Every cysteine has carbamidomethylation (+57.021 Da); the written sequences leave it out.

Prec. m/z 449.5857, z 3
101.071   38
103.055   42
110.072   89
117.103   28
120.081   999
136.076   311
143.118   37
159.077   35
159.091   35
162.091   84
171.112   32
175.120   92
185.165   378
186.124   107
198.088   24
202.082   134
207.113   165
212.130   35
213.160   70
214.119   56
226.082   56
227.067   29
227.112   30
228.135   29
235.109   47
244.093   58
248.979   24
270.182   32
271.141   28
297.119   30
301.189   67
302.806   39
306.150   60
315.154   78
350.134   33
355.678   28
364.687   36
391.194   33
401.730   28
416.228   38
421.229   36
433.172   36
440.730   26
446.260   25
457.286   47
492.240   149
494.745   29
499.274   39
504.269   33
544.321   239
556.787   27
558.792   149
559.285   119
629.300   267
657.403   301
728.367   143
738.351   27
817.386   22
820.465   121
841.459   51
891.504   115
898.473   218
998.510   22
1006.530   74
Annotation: 301.19 = y3 +PGK | 457.29 = y4 +R | 544.32 = y5 +S | 657.40 = y6 +L | 820.47 = y7 +Y | 891.50 = y8 +A | 446.26 = y8++ | 1006.53 = y9 +D | 213.16 = b2 +LV | 186.12 = y2-H2O | 401.73 = y7-H2O++ | 558.79 = y10-H2O++ | 559.29 = y10-NH3++ | 185.17 = a2 | 350.13 = DAY internal | 101.07 = imm Q | 136.08 = imm Y
Proposed sequence: LVQDAYLSRPGK (confidence 99%)
Modified residues: none
Chemical formula: C60H99N17O18
Theoretical neutral mass: 1345.7354 Da
Error: -0.1 ppm
Precursor neutral mass: 1345.735 Da
Stretches of unproven order: L1-V2, P10-K12
Likely also present: FSNVGLVHTSER (3+, m/z 449.23): 175.12 = y1 | 235.11 = b2 | 391.19 = y3 | 492.24 = y4 | 629.30 = y5 | 728.37 = y6 | 898.47 = y8

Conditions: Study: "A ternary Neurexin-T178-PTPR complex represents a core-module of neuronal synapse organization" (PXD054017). Organisms in this study: Mus musculus and Rattus norvegicus. Digestion enzyme: trypsin.